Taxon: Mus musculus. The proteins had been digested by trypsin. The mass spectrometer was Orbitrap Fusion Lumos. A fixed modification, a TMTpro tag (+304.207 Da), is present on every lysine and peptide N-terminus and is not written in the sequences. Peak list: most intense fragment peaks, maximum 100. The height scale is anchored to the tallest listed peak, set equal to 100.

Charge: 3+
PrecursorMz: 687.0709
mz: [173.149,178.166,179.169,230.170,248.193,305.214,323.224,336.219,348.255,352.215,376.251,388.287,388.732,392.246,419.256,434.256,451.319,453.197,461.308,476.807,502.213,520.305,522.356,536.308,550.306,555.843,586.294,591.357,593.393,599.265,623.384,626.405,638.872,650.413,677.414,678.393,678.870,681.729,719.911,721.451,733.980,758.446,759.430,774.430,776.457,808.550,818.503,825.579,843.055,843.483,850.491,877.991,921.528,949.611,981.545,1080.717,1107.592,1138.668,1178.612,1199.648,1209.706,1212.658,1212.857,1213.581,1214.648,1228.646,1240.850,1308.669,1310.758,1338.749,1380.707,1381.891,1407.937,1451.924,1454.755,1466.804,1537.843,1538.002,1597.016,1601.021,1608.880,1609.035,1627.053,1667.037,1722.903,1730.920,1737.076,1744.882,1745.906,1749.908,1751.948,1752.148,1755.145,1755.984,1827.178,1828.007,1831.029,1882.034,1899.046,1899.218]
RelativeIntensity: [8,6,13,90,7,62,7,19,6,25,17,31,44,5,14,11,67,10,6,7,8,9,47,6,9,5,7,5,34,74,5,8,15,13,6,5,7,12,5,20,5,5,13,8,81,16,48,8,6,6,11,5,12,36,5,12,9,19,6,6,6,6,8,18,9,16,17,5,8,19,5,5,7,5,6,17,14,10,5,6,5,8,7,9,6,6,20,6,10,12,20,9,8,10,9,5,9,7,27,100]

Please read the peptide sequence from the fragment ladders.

Precursor m/z = 687.0709, charge = 3+, neutral mass = 2058.191 Da.

y series | from C-terminus | start H2O + H+ (19.018):
y1 451.319: +432.301 = K(+304.21)
y2 522.356: +71.037 = A
y3 593.393: +71.037 = A
y4 721.451: +128.058 = Q
y5 850.491: +129.040 = E
y6 921.528: +71.037 = A
y 1107.592: +186.064 = a gap that could be W, or A + D, or E + G
MH+ exceeds the last y ion by 951.61, corresponding to a gap, left open

b series, reading in from the N-terminus, initial value a proton (1.007):
b1 419.256: +418.249 = N with the terminal +304.21
b2 520.305: +101.049 = T
b 1138.668: +618.363 = a gap that could be K(+304.21) + W
b 1209.706: +71.038 = A
b 1338.749: +129.043 = E
b 1466.804: +128.055 = Q
b 1537.843: +71.039 = A
b 1608.880: +71.037 = A
Last b ion to MH+ minus water: 432.31 = K(+304.21)

From b 520.305, y 1107.592 and the neutral mass: 432.31 = K(+304.21)

What the steps support is NTK(186.064 Da)AEQAAK; they leave the rest open.

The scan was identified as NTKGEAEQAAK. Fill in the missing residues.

186.064 Da is GE, whose residues add up to 186.064.
Whole peptide: calculated 2058.189 Da, measured 2058.191.

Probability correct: 0.99
Peak labels:
y1 +K	451.319
y2 +A	522.356
y3 +A	593.393
y4 +Q	721.451
y5 +E	850.491
y6 +A	921.528
y8 +GE	1107.592
b1 +N	419.256
b2 +T	520.305
b3²⁺ +K	476.807
b5 +GE	1138.668
b6 +A	1209.706
b7 +E	1338.749
b8 +Q	1466.804
b9 +A	1537.843
b10 +A	1608.880
a7	1310.758
tag ion	305.214